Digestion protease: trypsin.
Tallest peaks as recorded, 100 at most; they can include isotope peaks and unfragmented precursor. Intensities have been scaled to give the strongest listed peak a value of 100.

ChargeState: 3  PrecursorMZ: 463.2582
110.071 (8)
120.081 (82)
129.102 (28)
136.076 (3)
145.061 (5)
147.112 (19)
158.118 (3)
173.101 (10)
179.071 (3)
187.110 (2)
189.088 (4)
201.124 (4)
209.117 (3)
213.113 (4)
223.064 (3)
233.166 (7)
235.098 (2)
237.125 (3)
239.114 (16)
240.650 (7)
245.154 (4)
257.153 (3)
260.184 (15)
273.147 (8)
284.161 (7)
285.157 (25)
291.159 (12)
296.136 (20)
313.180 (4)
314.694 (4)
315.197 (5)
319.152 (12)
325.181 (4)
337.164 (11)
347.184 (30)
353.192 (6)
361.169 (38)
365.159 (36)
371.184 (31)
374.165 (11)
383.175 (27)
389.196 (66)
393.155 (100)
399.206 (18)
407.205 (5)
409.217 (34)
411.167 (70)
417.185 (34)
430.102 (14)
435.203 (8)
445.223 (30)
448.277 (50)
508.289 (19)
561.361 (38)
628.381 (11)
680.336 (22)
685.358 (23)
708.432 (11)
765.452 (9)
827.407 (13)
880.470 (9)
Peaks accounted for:
147.112 y1 +K
448.277 y4 +TSL
561.361 y5 +L
708.432 y6 +F
765.452 y7 +G
880.470 y8 +N(deam)
239.114 b2 +TH
296.136 b3 +G
409.217 b4 +L
508.289 b5 +V
680.336 b7 +N(deam)G
827.407 b8 +F
129.102 y1-H2O
110.071 immonium H
120.081 immonium F
Peptide: THGLVN(deam)GFLTSLK (secure)
Modified residues: deamidation on N6 | Monoisotopic mass: 1386.7507 Da | Matched intensity: 34% | Bonds covered: 9 of 12 | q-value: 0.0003 | Order taken from the database: T1-H2, T10-L12